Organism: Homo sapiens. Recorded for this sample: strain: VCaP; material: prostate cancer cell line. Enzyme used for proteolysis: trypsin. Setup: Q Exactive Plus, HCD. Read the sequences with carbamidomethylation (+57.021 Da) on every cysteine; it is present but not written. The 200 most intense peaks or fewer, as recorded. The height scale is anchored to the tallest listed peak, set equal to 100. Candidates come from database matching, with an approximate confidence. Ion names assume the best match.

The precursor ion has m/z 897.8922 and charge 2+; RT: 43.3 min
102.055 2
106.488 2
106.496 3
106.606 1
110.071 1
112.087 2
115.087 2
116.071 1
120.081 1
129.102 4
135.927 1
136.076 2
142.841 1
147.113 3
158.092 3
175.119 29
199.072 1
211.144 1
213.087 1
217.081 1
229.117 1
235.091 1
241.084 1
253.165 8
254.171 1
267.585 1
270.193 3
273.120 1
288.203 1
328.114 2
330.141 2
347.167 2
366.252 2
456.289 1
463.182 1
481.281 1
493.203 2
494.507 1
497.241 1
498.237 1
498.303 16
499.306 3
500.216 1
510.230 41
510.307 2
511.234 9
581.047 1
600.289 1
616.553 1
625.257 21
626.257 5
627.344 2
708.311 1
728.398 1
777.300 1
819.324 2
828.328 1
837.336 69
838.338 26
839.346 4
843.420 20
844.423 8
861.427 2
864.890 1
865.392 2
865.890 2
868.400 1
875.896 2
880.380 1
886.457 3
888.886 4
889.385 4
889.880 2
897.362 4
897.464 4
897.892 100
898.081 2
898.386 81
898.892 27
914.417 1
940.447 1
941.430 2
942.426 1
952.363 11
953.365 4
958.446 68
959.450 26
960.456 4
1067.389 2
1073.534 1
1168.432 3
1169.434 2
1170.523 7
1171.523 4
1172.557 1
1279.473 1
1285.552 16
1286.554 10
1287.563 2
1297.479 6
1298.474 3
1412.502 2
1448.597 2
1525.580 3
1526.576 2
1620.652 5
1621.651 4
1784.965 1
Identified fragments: 175.119 (y1), 347.167 (y3), 510.230 (y4), 625.257 (y5), 837.336 (y7), 952.363 (y8), 1067.389 (y9), 1168.432 (y10), 1297.479 (y11), 1412.502 (y12), 1525.580 (y13), 270.193 (b2), 498.303 (b4), 627.344 (b5), 728.398 (b6), 843.420 (b7), 958.446 (b8), 1170.523 (b10), 1285.552 (b11), 1620.652 (b14), 158.092 (y1-NH3), 273.120 (y2-NH3), 330.141 (y3-NH3), 493.203 (y4-NH3), 819.324 (y7-H2O), 1279.473 (y11-H2O), 253.165 (b2-NH3), 366.252 (b3-NH3), 481.281 (b4-NH3), 888.886 (parent-H2O++), 897.892 (parent++), 199.072 (internal TD-H2O), 213.087 (internal DP), 217.081 (internal TD), 229.117 (internal LD), 328.114 (internal DDP), 102.055 (imm E), 112.087 (imm R-NH3), 136.076 (imm Y), 254.171 (b2-NH3 isotope), 499.306 (b4 isotope), 511.234 (y4 isotope), 626.257 (y5 isotope), 838.338 (y7 isotope), 839.346 (y7 2nd isotope), 844.423 (b7 isotope), 889.385 (parent-H2O++ isotope), 889.880 (parent-H2O++ 2nd isotope), 898.386 (parent++ isotope), 898.892 (parent++ 2nd isotope), 953.365 (y8 isotope), 959.450 (b8 isotope), 960.456 (b8 2nd isotope), 1169.434 (y10 isotope), 1171.523 (b10 isotope), 1286.554 (b11 isotope), 1287.563 (b11 2nd isotope), 1298.474 (y11 isotope), 1526.576 (y13 isotope), 1621.651 (b14 isotope)
Peptide matches:
- IRLDETDDPDDYGDR (high, 99%)
PTMs: none
Molecular formula: C73H111N21O32
Calculated mass: 1793.7704 Da
Error: -0.3 ppm
Explained intensity: 90%
Bond coverage: 11 of 14
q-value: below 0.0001
Protein: Calpain-1 catalytic subunit (CAPN1, P07384)
Residues: 399-413
Protein's organism: Homo sapiens